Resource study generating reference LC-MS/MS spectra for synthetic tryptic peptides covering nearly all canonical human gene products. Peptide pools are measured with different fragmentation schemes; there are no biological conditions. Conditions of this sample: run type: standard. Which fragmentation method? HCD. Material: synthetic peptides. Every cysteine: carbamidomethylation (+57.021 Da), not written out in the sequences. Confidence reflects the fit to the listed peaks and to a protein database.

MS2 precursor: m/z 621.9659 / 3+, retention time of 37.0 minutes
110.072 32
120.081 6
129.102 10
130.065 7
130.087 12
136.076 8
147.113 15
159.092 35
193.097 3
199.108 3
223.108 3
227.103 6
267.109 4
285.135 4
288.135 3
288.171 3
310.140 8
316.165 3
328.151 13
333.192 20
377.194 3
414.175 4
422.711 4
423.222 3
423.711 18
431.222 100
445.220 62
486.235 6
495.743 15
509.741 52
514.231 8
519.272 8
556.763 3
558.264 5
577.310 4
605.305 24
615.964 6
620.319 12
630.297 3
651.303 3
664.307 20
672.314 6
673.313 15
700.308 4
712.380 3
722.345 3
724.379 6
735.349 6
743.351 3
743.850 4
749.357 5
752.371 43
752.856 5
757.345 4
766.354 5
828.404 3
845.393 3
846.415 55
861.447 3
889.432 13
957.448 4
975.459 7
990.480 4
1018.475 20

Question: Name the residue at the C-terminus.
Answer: K = lysine.

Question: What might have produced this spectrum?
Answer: GYRVEFHEPETWWK
Certainty: almost certain
Lower-ranked matches: none found

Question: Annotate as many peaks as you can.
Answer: b7^2 445.220, y6 846.415, b8^2 509.741, b6 752.371, Imm-W 159.092, Imm-H 110.072, b5 605.305, y2 333.192, b11-H2O^2 664.307, b8 1018.475, y6^2 423.711, y1 147.113, b11^2 673.313, b7 889.432, int(PET) 328.151, y4 620.319, y1-NH3 130.087, y1-H2O 129.102, int(PET-H2O) 310.140, Imm-Y 136.076, y3 519.272, int(PETW) 514.231, y7 975.459, a6 724.379, int(EP) 227.103, Imm-F 120.081, b6-NH3 735.349, parent-H2O^3 615.964, y5 749.357, b9^2 558.264, b12^2 766.354, int(FH) 285.135, y7-H2O 957.448, int(HE) 267.109, a8 990.480, b12-H2O^2 757.345, a5 577.310, int(EFH) 414.175, int(PETWW) 700.308, y8^2 556.763, b3 377.194, a2 193.097, y2-NH3 316.165, y6-H2O 828.404, int(TW) 288.135, y9^2 630.297, int(EP-CO) 199.108

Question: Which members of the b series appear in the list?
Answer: b3, b5, b6, b7, b8, b9, b11 and b12.

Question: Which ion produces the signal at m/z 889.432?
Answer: m/z 889.432 is due to b7, that is, the first 7 residues (GYRVEFH), charge 1+.

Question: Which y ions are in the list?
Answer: y1, y2, y3, y4, y5, y6, y7, y8 and y9.